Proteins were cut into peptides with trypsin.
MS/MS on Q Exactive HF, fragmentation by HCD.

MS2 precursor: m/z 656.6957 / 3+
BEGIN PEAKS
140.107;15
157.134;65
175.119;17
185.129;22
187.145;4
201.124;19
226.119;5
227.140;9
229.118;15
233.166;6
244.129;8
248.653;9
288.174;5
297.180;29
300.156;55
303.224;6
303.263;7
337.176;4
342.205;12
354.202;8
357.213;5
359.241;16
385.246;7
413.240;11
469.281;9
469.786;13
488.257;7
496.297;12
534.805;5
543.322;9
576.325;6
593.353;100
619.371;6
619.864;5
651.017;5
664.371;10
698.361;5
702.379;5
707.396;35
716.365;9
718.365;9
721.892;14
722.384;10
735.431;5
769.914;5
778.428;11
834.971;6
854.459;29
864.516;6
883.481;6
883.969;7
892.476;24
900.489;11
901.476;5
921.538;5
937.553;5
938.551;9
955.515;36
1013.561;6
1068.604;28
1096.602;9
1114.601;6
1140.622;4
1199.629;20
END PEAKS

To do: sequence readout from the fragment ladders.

The precursor, m/z 656.6957 with charge state 3+, has neutral mass 1967.065 Da.

Beginning at water plus a proton (19.018), read the y ions from the C-terminus:
y1 175.119: +156.101 = R
y? 359.241: +184.122 = a gap that could be A + L/I
y? 496.297: +137.056 = H
y? 593.353: +97.056 = P
y? 707.396: +114.043 = N
y? 854.459: +147.063 = F
y? 955.515: +101.056 = T
y? 1068.604: +113.089 = L/I
y? 1199.629: +131.025 = M
Difference between MH+ and the last y ion: 768.44 = a gap, left open

b ladder, starting at 1.007 for a proton, read from the N-terminus:
b2 185.129: +184.122 = a gap that could be A + L/I
b3 300.156: +115.027 = D
b4 413.240: +113.084 = L/I
b? 900.489: +487.249 = a gap, left open
b? 1013.561: +113.072 = L/I

Given the precursor mass, the b ion at 413.240 and the y ion at 1199.629 break bonds that are 356.21 apart: a gap, left open

These singly charged ions give only part of the sequence: (184.122 Da)DL(356.21 Da)MLTFNPH(184.122 Da)R. Each L may be isoleucine.

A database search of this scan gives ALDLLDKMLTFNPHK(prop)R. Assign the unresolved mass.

- AL: calculated 184.121, observed 184.122
- LDK: calculated 356.206, observed 356.21
- K(prop): calculated 184.121, observed 184.122
Whole peptide: calculated 1967.066 Da, measured 1967.065.

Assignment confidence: high, 90%
Fragment assignments: {"157.13": "a2", "175.12": "y1", "185.13": "b2", "201.12": "int LD-CO", "229.12": "int LD", "244.13": "int DK", "248.65": "y3^2", "297.18": "y4^2", "300.16": "b3", "342.21": "int LDL", "354.20": "y5^2", "357.21": "int LDK", "359.24": "y2", "385.25": "a4", "413.24": "b4", "488.26": "int LDKM", "496.30": "y3", "534.81": "y8^2", "576.33": "y4-NH3", "593.35": "y4", "651.02": "p-NH3^3", "664.37": "y10^2", "707.40": "y5", "721.89": "y11^2", "769.91": "y12-NH3^2", "778.43": "y12^2", "834.97": "y13^2", "854.46": "y6", "883.48": "y14-H2O^2", "883.97": "y14-NH3^2", "892.48": "y14^2", "900.49": "b8", "955.52": "y7", "1013.56": "b9", "1068.60": "y8", "1096.60": "b10-H2O", "1199.63": "y9"}